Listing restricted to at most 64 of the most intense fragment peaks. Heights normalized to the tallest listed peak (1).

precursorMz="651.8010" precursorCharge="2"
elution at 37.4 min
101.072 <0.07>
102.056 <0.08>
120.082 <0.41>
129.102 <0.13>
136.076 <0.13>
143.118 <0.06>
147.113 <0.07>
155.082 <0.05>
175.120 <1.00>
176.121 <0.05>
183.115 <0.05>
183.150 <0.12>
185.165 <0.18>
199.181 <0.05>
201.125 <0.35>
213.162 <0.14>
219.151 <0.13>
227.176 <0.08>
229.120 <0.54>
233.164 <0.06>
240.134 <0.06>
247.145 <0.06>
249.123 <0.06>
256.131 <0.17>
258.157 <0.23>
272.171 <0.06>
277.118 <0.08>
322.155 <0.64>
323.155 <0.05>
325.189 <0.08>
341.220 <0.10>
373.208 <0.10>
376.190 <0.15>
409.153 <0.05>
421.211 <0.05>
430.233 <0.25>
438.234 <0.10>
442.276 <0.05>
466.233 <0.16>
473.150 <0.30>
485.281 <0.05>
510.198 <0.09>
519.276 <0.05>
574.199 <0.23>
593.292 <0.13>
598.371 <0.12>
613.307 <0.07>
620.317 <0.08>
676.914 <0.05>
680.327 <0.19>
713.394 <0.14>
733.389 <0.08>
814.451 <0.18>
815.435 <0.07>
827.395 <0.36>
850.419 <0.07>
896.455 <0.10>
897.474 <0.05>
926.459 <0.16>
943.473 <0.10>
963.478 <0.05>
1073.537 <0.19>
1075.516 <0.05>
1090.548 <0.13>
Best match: TGPLNFVTC(+47.98)M(+15.99)R
Confidence in the match: high, 90%
Lower-ranked matches: nothing close
PTMs: trioxidation on C9 and oxidation on M10; Formula: C53H87N15O19S2; Monoisotopic mass: 1301.5744 Da; Error: +10.0 ppm; Share of listed intensity explained: 37%; Backbone bonds with an ion: 5 of 10; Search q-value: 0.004; Organism: Homo sapiens; Neutral mass: 1301.587 Da; Residues whose order the peaks leave open: T1-P3, L4-V7
Fragment ions:
101.072 <0.07> (n/a)
102.056 <0.08> (n/a)
120.082 <0.41> (imm. F)
129.102 <0.13> (n/a)
136.076 <0.13> (n/a)
143.118 <0.06> (n/a)
147.113 <0.07> (n/a)
155.082 <0.05> (n/a)
175.120 <1.00> (y1)
176.121 <0.05> (n/a)
183.115 <0.05> (n/a)
183.150 <0.12> (n/a)
185.165 <0.18> (n/a)
199.181 <0.05> (n/a)
201.125 <0.35> (n/a)
213.162 <0.14> (n/a)
219.151 <0.13> (n/a)
227.176 <0.08> (n/a)
229.120 <0.54> (n/a)
233.164 <0.06> (n/a)
240.134 <0.06> (n/a)
247.145 <0.06> (n/a)
249.123 <0.06> (n/a)
256.131 <0.17> (b3)
258.157 <0.23> (y2-64)
272.171 <0.06> (n/a)
277.118 <0.08> (n/a)
322.155 <0.64> (y2)
323.155 <0.05> (n/a)
325.189 <0.08> (int PLN)
341.220 <0.10> (n/a)
373.208 <0.10> (n/a)
376.190 <0.15> (n/a)
409.153 <0.05> (y3-64)
421.211 <0.05> (n/a)
430.233 <0.25> (n/a)
438.234 <0.10> (n/a)
442.276 <0.05> (n/a)
466.233 <0.16> (b5-17)
473.150 <0.30> (y3)
485.281 <0.05> (n/a)
510.198 <0.09> (y4-64)
519.276 <0.05> (n/a)
574.199 <0.23> (y4)
593.292 <0.13> (n/a)
598.371 <0.12> (n/a)
613.307 <0.07> (b6-17)
620.317 <0.08> (n/a)
676.914 <0.05> (n/a)
680.327 <0.19> (n/a)
713.394 <0.14> (n/a)
733.389 <0.08> (n/a)
814.451 <0.18> (n/a)
815.435 <0.07> (n/a)
827.395 <0.36> (n/a)
850.419 <0.07> (n/a)
896.455 <0.10> (n/a)
897.474 <0.05> (n/a)
926.459 <0.16> (n/a)
943.473 <0.10> (n/a)
963.478 <0.05> (n/a)
1073.537 <0.19> (n/a)
1075.516 <0.05> (n/a)
1090.548 <0.13> (n/a)

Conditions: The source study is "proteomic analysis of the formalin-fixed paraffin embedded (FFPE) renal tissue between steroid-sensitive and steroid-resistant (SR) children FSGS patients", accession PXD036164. Material from Homo sapiens was analysed. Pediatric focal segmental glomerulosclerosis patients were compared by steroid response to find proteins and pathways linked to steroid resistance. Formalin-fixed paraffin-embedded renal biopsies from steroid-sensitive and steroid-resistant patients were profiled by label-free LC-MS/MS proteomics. Conditions of this sample: material: kidney biopsy, formalin-fixed paraffin-embedded; clinical group: focal segmental glomerulosclerosis (children). Proteins were subjected to digestion with trypsin. For these measurements the instrument was Q Exactive HF and fragmentation was done by HCD.